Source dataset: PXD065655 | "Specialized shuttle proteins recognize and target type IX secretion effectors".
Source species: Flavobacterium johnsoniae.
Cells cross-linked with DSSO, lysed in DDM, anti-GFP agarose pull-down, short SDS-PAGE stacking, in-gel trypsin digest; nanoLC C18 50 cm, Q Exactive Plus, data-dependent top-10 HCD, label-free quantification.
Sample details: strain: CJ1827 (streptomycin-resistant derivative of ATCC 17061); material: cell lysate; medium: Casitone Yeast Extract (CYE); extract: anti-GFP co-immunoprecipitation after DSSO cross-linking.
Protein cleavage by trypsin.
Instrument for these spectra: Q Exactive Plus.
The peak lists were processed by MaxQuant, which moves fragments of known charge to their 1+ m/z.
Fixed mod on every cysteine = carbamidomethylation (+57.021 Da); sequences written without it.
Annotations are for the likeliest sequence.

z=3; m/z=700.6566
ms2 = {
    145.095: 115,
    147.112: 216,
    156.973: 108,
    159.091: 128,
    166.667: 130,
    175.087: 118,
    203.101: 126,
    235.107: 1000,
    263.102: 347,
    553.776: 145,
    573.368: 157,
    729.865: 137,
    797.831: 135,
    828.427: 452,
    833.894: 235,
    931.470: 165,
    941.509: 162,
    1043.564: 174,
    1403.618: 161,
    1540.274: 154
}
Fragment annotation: [(147.112, "y1"), (235.107, "a2"), (263.102, "b2"), (828.427, "y6"), (941.509, "y7")]
Candidates:
- DFTANDGSSYTIFYDQKK (about even, 60%)
Neutral mass: 2098.948 Da